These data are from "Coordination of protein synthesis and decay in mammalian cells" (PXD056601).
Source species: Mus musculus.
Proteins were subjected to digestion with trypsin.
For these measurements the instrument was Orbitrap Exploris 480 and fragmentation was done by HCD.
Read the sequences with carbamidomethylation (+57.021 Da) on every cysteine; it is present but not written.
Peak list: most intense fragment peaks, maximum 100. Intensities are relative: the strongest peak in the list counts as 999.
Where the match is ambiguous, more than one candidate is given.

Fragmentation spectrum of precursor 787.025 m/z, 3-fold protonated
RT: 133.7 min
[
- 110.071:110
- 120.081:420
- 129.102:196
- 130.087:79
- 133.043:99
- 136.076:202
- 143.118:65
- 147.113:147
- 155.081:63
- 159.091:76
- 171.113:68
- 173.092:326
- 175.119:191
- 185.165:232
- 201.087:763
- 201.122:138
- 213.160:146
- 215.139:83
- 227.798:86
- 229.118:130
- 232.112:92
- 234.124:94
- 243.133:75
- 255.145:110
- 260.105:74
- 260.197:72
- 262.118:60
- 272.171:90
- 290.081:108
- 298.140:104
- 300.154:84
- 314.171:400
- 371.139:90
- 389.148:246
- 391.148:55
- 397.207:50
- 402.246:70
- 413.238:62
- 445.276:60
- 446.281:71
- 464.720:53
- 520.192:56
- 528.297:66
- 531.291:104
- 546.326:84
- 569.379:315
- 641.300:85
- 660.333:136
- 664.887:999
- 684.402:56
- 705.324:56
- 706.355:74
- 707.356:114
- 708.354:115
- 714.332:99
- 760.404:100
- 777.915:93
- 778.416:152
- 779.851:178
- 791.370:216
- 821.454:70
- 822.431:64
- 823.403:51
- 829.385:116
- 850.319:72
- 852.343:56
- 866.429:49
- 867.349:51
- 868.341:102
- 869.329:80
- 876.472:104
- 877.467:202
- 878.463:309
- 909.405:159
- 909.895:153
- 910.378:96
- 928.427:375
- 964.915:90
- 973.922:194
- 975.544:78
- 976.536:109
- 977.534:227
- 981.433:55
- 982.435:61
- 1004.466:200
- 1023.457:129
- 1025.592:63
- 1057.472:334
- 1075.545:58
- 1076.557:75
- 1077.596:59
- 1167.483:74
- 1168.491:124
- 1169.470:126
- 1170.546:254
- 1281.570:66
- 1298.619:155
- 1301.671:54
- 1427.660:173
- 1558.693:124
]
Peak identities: H immonium 110.071 | C(cam) immonium 133.043 | a2 173.092 | y1 175.119 | b2 201.087 | b3 314.171 | internal-VEC-H2O 371.139 | internal-VEC 389.148 | internal-CVM 391.148 | y3 402.246 | b4 413.238 | y7++ 464.720 | internal-ECVM 520.192 | y4 531.291 | y10-NH3++ 641.300 | y5 660.333 | y11-H2O++ 705.324 | y11++ 714.332 | y12++ 779.851 | y6 791.370 | y13++ 829.385 | y14++ 909.405 | y7 928.427 | y15-H2O++ 964.915 | y15++ 973.922 | y16++ 1023.457 | y8 1057.472 | y9 1170.546 | y10 1298.619 | y11 1427.660 | y12 1558.693
Possible sequences:
#1 AEIVECVMEQLEHMEENLR: 0.99
PTMs: only the fixed ones; Molecular formula: C97H159N27O35S3; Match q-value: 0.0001; Protein: DNA replication complex GINS protein SLD5 (Gins4, Q99LZ3); Protein's organism: Mus musculus; Observed mass: 2358.053 Da